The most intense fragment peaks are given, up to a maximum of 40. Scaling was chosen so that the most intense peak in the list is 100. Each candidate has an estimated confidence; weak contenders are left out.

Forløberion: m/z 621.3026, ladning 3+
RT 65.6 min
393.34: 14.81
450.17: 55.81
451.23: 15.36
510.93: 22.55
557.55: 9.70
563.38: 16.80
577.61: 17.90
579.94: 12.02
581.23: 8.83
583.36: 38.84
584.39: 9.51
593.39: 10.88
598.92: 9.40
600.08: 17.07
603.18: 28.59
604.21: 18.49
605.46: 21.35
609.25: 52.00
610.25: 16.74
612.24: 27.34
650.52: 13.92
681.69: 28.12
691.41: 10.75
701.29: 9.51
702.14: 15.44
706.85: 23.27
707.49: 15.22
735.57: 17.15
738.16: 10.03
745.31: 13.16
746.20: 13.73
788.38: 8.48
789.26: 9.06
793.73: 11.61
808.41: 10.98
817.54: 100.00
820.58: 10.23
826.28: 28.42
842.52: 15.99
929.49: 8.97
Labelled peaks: y3 +SMR 393.34, y4 +G 450.17, y5 +I 563.38, y6 +Q 691.41, y7 +E 820.58, y9^2+ +SI 510.93, y13^2+ 702.14, y15^2+ +SS 789.26, y16^2+ +G 817.54, b9 842.52, b10 +S 929.49, b13^2+ +IEQ 650.52, b14^2+ +I 706.85, b15^2+ +G 735.57, y4 M+1 451.23
Possible sequences:
1) DIGSSPDGLSIEQIGSMR | 0.99
Elemental formula: C76H128N22O30S; Monoisotopic mass: 1860.8887 Da; Matched intensity: 44%; Cleavages seen: 10 of 17; Observed mass: 1860.886 Da; Residues the ladder does not order: D1-I2, P6-L9, S16-R18

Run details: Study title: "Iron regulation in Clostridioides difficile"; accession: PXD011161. Sample source (organism): Clostridioides difficile 050-P50-2011. The study examines how Clostridioides difficile adapts to iron limitation and what role the ferric uptake regulator Fur plays, using transcriptomics, proteomics and metabolomics. Wild type and a fur mutant were grown in minimal medium with low (0.2 µM) or high (15 µM) iron and harvested in exponential phase. Cells lysed by sonication in urea/thiourea/CHAPS buffer, acetone precipitation, SDS-PAGE with lanes cut into 10 slices, in-gel trypsin digestion; nanoLC (self-packed C18, 80 min acetic acid/acetonitrile gradient) on an Orbitrap Elite. Recorded for this sample: material: cells (cytoplasmic proteome); genotype: wild type; treatment: low iron; dose: 0.2 µM iron; time: exponential growth phase; medium: Clostridium difficile minimal medium (CDMM). The digest was prepared with trypsin. For these measurements the instrument was LTQ Orbitrap Elite and fragmentation was done by CID. Fragment m/z values are accurate only to about 0.5.